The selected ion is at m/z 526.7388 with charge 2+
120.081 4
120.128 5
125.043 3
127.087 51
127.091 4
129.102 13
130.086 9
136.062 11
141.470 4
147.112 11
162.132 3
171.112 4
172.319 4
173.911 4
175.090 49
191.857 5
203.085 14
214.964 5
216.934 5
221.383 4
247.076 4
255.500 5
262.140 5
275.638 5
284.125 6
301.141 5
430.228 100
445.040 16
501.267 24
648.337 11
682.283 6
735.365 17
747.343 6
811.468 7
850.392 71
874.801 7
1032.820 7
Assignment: AMDSFAPGEK
Estimated confidence: very strong
Close rivals: none found
PTMs: none; Formula: C45H69N11O16S; Monoisotopic mass: 1051.4644 Da; Mass error: -1.3 ppm; Source protein: Acetyl-coenzyme A carboxylase carboxyl transferase subunit beta, chloroplastic (accD, P56765); Taxon: Arabidopsis thaliana; Measured neutral mass: 1051.463 Da; Order taken from the database: A1-M2, P7-E9
Matched peaks: 147.11 [y1], 430.23 [y4], 501.27 [y5], 648.34 [y6], 735.37 [y7], 850.39 [y8], 203.09 [b2], 129.10 [y1-H2O], 130.09 [y1-NH3], 175.09 [a2], 247.08 [int MD], 284.13 [int PGE], 120.08 [immonium F]

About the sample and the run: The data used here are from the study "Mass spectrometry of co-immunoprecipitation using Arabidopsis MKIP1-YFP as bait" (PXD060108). The sample originates from Arabidopsis thaliana. Soluble leaf proteins immunoprecipitated with anti-YFP µMACS beads; TCA precipitation, microwave trypsin digestion, optional Phoenix cleanup; nanoAcquity C18 90-min gradient, Q Exactive DDA top12 HCD; MaxQuant. Proteolytic enzyme: trypsin. Data acquired on Q Exactive. Fragment m/z values are singly charged equivalents where a charge could be assigned, and as recorded otherwise.